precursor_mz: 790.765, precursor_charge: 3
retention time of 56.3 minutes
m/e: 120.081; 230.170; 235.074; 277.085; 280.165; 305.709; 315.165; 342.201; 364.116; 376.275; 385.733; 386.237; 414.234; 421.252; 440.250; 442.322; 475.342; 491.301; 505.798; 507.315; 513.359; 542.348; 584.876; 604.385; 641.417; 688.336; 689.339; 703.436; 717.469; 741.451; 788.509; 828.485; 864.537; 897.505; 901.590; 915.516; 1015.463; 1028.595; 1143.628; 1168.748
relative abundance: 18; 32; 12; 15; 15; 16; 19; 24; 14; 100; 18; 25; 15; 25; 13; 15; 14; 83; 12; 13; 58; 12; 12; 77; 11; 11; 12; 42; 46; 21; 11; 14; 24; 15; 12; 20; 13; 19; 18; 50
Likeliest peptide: (tmt)-VLAPMSSIDSM(ox)EFLLDK(tmt) (99%)
Modified residues: a TMT 6/10/11-plex tag on the N-terminus, oxidation on M11 and a TMT 6/10/11-plex tag on K17 | Molecular formula: C100[13C]8H178N20[15N]2O32S2 | Share of listed intensity explained: 63% | Cleavages seen: 12 of 16 | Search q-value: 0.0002 | Species: Oceanidesulfovibrio marinus | Order not fixed by the main ion series: V1-L2, P4-M5, S10-E12
Matched peaks: 120.08: immonium F, 230.17: tag ion, 235.07: internal SM(ox), 277.09: internal M(ox)E, 342.20: internal LLD, 364.12: internal SM(ox)E, 376.28: y1, 442.32: b2, 491.30: y2, 513.36: b3, 604.39: y3, 717.47: y4, 741.45: b5, 828.49: b6, 864.54: y5, 897.51: b7-H2O, 915.52: b7, 1028.60: b8, 1143.63: b9

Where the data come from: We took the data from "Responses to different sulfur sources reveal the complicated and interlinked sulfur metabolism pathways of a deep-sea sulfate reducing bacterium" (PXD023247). Source organism: Oceanidesulfovibrio marinus. Sample details: run type: fraction series; strain: CS1; material: cells. The digestion used trypsin. Acquired on Q Exactive Plus with HCD.